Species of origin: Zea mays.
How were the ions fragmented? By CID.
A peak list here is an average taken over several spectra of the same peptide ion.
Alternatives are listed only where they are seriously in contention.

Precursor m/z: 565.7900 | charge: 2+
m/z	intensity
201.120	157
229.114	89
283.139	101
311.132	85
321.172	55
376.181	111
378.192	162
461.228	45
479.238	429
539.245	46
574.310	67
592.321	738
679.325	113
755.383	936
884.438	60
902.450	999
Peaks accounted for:
321.172,y3 +SSK
378.192,y4 +G
479.238,y5 +T
592.321,y6 +L
755.383,y7 +Y
902.450,y8 +F
229.114,b2 +DI
376.181,b3 +F
539.245,b4 +Y
461.228,y5-H2O
574.310,y6-H2O
884.438,y8-H2O
201.120,a2
283.139,FY-CO internal
311.132,FY internal
Sequence: DIFYLTGSSK
Estimated confidence: 99%
Modifications: none | Elemental formula: C52H79N11O17